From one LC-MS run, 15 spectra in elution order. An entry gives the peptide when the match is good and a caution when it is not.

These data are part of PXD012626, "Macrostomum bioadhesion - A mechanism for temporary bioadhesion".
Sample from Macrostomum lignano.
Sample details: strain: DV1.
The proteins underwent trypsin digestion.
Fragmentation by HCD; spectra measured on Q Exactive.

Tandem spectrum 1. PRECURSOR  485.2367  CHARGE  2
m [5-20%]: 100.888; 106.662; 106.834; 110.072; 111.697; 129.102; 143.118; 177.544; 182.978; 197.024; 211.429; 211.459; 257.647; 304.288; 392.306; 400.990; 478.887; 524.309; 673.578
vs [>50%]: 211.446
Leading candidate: no reliable match
Precursor neutral mass: 968.459 Da

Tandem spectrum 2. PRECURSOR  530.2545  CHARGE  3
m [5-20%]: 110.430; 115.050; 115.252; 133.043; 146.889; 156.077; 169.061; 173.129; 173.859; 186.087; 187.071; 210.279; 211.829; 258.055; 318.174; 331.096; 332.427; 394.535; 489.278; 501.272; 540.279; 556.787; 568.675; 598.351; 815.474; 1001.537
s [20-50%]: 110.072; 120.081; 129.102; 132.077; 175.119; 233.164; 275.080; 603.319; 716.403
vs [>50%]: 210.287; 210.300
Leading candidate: NC(+57.02)QGQGEVINAKDR
Conf.: very strong, 99%
Calculated mass: 1587.7424 Da | Cleavages seen: 7 of 13 | Precursor neutral mass: 1587.742 Da
Peaks accounted for: y1 = 175.119, y5 = 603.319, y6 = 716.403, b2 = 275.080, y4 = 489.278, y7 = 815.474, y9 2+ = 501.272, y10-NH3 2+ = 556.787, y9 = 1001.537, imm(C(cam)) = 133.043, b2-NH3 = 258.055

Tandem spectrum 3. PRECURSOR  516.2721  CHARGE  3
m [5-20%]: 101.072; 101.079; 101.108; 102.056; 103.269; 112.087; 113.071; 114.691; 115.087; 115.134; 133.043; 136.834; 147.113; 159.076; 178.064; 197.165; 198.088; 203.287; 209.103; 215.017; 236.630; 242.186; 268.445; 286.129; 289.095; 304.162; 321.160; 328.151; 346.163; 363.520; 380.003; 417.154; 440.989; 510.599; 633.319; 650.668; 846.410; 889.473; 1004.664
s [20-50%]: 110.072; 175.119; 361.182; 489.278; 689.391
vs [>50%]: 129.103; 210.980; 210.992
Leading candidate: KLC(+57.02)QQAESLKGER
Conf.: very strong, 99%
Calculated mass: 1545.7933 Da | Cleavages seen: 7 of 12 | Precursor neutral mass: 1545.794 Da
Peaks accounted for: y1 = 175.119, y3 = 361.182, y4 = 489.278, y6 = 689.391, imm(C(cam)) = 133.043, b2 = 242.186, imm(E) = 102.056, imm(Q) = 101.072, y2 = 304.162, y8 = 889.473, precursor-NH3 3+ = 510.599, int C(+57.02)QQ = 417.154, imm(R-NH3) = 112.087, y4-NH3 2+ = 236.630, b5-NH3 2+ = 321.160, a1 = 101.108

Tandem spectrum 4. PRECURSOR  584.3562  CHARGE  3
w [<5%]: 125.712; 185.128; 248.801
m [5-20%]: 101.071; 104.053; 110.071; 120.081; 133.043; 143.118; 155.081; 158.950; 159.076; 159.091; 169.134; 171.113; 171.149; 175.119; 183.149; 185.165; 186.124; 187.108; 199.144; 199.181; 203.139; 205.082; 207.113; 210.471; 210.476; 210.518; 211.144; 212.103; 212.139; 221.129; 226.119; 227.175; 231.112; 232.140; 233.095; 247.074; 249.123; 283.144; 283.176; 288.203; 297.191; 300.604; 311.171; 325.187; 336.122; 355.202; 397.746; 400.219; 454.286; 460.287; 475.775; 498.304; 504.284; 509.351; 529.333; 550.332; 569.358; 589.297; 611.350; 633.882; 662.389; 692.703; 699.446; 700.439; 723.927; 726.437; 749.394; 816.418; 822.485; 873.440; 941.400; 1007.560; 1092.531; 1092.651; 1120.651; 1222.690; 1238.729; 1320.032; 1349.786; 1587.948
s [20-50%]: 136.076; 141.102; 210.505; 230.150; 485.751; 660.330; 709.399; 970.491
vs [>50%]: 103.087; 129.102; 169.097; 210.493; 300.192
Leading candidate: not identified
Precursor neutral mass: 1750.047 Da
Some peaks fit a peptide that may have been co-isolated: VVPGGVAELDGR/2 at m/z 584.82, with y1 = 175.119, b2 = 199.144, y2 = 232.140, y5 = 589.297, y6 = 660.330, y8 = 816.418, y9 = 873.440, y10 = 970.491

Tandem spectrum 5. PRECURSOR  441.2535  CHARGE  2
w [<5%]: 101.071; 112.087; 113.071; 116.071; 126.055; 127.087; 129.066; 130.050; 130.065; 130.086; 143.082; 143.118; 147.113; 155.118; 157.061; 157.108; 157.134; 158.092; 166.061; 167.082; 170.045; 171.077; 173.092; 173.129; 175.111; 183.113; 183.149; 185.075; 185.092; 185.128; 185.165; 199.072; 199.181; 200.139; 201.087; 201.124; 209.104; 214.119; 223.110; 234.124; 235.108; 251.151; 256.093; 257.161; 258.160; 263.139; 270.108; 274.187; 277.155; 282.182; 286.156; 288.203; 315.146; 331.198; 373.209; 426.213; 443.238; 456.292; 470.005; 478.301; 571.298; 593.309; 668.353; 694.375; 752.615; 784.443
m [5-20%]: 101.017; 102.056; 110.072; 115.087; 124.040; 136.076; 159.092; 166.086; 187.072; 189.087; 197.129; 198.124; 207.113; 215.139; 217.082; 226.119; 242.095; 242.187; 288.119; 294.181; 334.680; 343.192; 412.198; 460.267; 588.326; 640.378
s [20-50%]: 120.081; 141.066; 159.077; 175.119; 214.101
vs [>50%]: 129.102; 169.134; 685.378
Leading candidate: PVPQWVR
Conf.: strong, 90%
Calculated mass: 880.4919 Da | Cleavages seen: 6 of 6 | Precursor neutral mass: 880.492 Da
Peaks accounted for: a2 = 169.134, y5 = 685.378, y1 = 175.119, y5 2+ = 343.192, b2 = 197.129, y3 = 460.267, b3 = 294.181, y4 = 588.326, y5-NH3 2+ = 334.680, int PQW = 412.198, imm(W) = 159.092, y2 = 274.187, y3-NH3 = 443.238, imm(Q) = 101.071, y1-NH3 = 158.092, y5-NH3 = 668.353, y6 = 784.443, y2-NH3 = 257.161, imm(R-NH3) = 112.087, y4-NH3 = 571.298, y1-H2O = 157.108, y4-NH3 2+ = 286.156

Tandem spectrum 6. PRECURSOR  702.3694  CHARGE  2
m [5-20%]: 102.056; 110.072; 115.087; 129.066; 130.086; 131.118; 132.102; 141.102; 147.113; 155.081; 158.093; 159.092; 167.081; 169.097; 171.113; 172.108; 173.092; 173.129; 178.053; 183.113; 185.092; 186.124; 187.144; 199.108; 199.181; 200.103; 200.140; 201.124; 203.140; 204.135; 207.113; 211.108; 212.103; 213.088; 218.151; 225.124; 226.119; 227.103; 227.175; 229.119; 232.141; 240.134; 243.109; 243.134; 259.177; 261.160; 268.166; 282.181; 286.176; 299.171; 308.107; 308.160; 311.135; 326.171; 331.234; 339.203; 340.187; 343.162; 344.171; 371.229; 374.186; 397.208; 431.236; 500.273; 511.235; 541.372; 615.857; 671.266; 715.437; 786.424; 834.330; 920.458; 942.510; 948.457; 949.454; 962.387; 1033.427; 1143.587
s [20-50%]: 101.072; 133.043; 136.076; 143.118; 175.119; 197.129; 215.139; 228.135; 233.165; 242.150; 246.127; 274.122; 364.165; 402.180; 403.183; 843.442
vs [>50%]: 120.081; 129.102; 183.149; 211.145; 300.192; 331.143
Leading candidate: LFGGSVGNLQQQR
Conf.: moderate, 70%
Precursor neutral mass: 1402.724 Da
Peaks accounted for: imm(F) = 120.081, y1 = 175.119, a2 = 233.165, imm(Q) = 101.072, y7 = 843.442, y11 = 1143.587, y1-NH3 = 158.093, b2 = 261.160, y8 = 942.510, y3 = 431.236, y6 = 786.424

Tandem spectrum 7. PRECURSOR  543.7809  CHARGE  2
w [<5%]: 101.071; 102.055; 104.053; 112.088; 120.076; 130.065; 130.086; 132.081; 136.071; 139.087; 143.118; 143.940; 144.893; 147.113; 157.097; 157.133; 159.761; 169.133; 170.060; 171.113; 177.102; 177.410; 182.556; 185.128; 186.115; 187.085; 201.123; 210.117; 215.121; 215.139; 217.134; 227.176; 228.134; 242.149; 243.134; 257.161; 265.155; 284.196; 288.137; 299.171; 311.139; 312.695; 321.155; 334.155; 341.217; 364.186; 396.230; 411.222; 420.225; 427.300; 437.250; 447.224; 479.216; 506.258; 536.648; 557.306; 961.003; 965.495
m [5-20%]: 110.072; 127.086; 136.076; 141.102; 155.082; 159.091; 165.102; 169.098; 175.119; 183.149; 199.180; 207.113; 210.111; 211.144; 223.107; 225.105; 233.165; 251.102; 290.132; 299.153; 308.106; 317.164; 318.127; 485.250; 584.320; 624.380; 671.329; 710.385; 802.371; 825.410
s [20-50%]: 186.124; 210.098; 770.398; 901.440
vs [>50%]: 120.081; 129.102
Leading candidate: GKMWFYRV
Conf.: strong, 85%
Calculated mass: 1085.5481 Da | Cleavages seen: 4 of 7 | Precursor neutral mass: 1085.547 Da
Peaks accounted for: imm(F) = 120.081, b2 = 186.124, y6 = 901.440, y5 = 770.398, y4 = 584.320, imm(Y) = 136.076, b2-NH3 = 169.098, b3 = 317.164, b3-H2O = 299.153, imm(W) = 159.091, y2-NH3 = 257.161, imm(M) = 104.053, y3 = 437.250, y3-NH3 = 420.225, imm(R-NH3) = 112.088

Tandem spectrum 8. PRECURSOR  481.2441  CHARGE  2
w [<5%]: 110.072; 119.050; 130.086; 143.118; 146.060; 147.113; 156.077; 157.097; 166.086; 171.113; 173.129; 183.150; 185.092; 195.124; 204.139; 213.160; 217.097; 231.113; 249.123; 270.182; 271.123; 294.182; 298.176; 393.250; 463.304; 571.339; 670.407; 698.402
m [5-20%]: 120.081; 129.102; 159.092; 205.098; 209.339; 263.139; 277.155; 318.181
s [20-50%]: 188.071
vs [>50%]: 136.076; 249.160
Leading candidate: not identified
Precursor neutral mass: 960.474 Da

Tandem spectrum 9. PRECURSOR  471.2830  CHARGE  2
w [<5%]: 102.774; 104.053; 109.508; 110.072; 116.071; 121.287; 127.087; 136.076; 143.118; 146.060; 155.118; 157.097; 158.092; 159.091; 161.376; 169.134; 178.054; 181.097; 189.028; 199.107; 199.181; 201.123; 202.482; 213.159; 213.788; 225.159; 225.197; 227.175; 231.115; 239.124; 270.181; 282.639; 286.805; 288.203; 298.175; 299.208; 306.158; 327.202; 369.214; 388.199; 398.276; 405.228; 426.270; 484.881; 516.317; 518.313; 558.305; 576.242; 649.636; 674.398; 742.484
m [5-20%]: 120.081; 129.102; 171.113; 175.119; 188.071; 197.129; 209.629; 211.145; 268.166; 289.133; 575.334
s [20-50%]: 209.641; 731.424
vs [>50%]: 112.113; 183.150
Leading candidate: no peptide assigned
Precursor neutral mass: 940.551 Da

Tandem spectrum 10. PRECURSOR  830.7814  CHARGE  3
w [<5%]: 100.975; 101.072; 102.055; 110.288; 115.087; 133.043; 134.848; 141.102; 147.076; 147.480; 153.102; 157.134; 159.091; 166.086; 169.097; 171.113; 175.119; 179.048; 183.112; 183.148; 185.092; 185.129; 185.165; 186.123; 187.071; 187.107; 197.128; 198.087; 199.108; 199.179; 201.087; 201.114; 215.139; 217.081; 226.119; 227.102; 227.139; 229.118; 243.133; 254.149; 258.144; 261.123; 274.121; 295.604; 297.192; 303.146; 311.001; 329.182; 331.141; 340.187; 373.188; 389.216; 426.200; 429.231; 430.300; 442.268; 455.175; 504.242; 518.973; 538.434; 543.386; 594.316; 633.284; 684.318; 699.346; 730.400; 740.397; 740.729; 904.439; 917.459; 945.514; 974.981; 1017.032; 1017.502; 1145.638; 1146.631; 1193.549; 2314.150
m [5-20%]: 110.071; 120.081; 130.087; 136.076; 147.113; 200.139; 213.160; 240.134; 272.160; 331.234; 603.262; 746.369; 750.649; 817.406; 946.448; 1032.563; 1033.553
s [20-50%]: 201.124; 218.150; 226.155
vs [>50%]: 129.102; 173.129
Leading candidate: SLAPKYDELAEKLSGETDLVIAK
Conf.: very strong, 99%
Calculated mass: 2489.3265 Da | Cleavages seen: 11 of 22 | Precursor neutral mass: 2489.322 Da
Peaks accounted for: y1-H2O = 129.102, a2 = 173.129, b2 = 201.124, y2 = 218.150, int LSG-H2O = 240.134, y1 = 147.113, y3 = 331.234, imm(Y) = 136.076, y1-NH3 = 130.087, y10 = 1032.563, y2-H2O = 200.139, b3 = 272.160, int PKYDEL = 746.369, y5 = 543.386, y20 3+ iso1 = 740.729, y4 = 430.300, y9 = 945.514, y11 = 1145.638, int PKYD = 504.242, b2-H2O = 183.112, b3-H2O = 254.149, imm(E) = 102.055, int PKY = 389.216, int LSG = 258.144, int APK = 297.192, int TDLV = 429.231, int AEK = 329.182, b8 = 904.439, int PKYDE = 633.284, y20 3+ = 740.397, int LAEK = 442.268

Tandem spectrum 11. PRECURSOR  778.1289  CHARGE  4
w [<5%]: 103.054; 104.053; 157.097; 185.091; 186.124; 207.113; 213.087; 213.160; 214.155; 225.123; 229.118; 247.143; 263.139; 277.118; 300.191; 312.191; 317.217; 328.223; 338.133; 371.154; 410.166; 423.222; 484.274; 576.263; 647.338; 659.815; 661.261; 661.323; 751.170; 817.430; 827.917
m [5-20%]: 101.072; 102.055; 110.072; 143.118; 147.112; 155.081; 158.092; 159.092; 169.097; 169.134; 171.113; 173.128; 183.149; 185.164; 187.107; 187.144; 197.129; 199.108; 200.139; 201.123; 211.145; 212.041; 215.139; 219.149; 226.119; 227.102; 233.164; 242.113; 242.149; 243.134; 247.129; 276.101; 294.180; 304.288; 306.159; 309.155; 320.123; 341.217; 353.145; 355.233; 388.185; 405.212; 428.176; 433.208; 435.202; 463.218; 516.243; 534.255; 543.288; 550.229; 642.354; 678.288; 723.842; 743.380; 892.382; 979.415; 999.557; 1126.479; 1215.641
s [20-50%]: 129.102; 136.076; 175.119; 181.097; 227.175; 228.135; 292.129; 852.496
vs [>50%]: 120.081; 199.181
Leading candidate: LLTGGAQHGDKGYFVQPTIFSDVQDEMR
Conf.: strong, 90%
Calculated mass: 3108.4975 Da | Cleavages seen: 10 of 27 | Precursor neutral mass: 3108.486 Da
Peaks accounted for: imm(F) = 120.081, a2 = 199.181, imm(Y) = 136.076, y1 = 175.119, b2 = 227.175, y5 = 678.288, imm(H) = 110.072, y8 = 979.415, y2 = 306.159, imm(Q) = 101.072, y9 = 1126.479, y3 = 435.202, y4 = 550.229, int IFSD = 463.218, y7 = 892.382, int PTI-H2O = 294.180, y1-NH3 = 158.092, imm(E) = 102.055, int PTI = 312.191, y5-NH3 = 661.261, b9-H2O = 817.430, int PTIFSD = 661.323, imm(M) = 104.053, b3 = 328.223, b16-H2O 2+ = 827.917

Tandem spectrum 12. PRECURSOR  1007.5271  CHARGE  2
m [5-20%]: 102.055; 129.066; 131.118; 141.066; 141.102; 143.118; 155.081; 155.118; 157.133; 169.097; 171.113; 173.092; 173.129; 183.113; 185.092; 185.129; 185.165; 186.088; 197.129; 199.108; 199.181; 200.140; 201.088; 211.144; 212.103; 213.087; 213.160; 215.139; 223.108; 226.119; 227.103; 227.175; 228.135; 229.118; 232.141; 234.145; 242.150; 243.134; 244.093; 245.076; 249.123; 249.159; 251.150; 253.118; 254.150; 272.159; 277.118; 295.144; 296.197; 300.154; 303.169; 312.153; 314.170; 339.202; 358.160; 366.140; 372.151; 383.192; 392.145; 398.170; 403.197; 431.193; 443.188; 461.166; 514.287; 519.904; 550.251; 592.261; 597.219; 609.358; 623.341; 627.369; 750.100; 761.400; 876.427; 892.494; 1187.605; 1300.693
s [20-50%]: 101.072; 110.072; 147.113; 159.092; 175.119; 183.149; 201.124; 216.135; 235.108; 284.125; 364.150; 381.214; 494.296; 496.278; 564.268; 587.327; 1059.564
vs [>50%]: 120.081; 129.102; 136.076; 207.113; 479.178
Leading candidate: AEGNASAILQPFLDNQIGR
Conf.: weak, 55%
Precursor neutral mass: 2013.040 Da
Peaks accounted for: imm(F) = 120.081, y1 = 175.119, imm(Q) = 101.072, y9 = 1059.564, y5 = 587.327, y11 = 1300.693, b2 = 201.088, a2 = 173.092, y2 = 232.141, b5 = 443.188, y10 = 1187.605, b4 = 372.151, imm(E) = 102.055

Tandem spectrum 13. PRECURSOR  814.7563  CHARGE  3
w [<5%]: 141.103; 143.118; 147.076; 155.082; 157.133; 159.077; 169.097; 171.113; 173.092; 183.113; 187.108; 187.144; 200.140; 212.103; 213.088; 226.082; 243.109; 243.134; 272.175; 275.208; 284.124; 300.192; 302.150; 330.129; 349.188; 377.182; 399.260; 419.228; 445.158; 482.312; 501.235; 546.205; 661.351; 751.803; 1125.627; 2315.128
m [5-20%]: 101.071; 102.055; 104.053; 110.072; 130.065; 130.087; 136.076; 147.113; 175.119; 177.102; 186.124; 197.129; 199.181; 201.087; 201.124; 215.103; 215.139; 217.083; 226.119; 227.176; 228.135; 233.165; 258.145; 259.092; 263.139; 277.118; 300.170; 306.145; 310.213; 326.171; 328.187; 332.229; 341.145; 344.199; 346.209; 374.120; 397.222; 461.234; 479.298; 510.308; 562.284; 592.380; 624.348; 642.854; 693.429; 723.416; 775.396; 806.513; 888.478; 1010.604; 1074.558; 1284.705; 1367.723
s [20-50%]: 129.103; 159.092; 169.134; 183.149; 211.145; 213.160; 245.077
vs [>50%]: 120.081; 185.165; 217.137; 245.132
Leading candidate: no confident match
Precursor neutral mass: 2441.247 Da

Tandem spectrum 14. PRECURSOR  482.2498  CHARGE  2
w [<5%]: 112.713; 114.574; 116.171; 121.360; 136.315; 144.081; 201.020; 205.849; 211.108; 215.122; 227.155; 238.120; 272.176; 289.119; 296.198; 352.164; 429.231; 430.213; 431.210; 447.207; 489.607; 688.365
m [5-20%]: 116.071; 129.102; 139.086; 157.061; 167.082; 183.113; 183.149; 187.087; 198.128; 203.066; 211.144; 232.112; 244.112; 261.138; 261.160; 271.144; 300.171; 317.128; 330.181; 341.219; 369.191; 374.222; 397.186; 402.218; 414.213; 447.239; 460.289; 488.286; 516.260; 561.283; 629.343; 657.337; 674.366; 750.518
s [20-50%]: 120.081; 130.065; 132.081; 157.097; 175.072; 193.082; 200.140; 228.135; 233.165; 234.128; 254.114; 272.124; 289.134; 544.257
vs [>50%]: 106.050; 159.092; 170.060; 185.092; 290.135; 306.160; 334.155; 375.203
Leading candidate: unknown
Precursor neutral mass: 962.485 Da

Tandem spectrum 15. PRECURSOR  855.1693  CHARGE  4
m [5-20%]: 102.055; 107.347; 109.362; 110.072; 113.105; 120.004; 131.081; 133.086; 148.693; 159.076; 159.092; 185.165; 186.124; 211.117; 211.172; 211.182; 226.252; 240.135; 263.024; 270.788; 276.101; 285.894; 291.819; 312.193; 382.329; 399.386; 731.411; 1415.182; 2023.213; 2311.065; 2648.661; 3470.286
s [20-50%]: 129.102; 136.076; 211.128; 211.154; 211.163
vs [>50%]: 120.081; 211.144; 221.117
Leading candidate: unknown
Precursor neutral mass: 3416.648 Da